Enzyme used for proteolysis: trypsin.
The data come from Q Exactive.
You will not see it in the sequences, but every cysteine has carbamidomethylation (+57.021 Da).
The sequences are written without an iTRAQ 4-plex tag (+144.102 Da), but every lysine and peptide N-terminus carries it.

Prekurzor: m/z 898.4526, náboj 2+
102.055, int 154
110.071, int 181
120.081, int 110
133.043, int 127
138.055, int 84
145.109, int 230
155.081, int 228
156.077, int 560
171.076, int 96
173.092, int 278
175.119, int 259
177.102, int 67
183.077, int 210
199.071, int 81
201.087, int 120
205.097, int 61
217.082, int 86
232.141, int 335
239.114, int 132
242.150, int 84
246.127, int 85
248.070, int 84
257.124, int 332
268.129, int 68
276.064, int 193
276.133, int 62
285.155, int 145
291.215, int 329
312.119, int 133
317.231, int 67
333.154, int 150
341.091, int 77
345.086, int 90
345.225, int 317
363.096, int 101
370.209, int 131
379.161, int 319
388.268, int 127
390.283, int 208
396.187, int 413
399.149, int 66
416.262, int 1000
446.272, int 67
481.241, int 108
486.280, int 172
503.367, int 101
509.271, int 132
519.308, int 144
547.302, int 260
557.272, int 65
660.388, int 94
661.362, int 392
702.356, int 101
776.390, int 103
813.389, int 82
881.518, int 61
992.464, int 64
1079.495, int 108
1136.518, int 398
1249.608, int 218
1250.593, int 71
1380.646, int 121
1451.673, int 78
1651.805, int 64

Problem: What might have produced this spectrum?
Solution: SLAMLGSSEDNTALSR
P(correct): 0.99

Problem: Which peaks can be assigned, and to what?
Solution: 102.055 = immonium E, 145.109 = whole tag, 175.119 = y1, 232.141 = b1, 317.231 = a2, 345.225 = b2, 388.268 = a3, 416.262 = b3, 446.272 = y4, 519.308 = a4, 547.302 = b4, 660.388 = b5, 661.362 = y6, 776.390 = y7, 992.464 = y9, 1079.495 = y10, 1136.518 = y11, 1380.646 = y13, 1451.673 = y14

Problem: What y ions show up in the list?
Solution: y1, y4, y6, y7, y9, y10, y11, y13 and y14.

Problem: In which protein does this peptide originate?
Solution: Sorting nexin-1 (Snx1, Q9WV80), residues 350 to 365.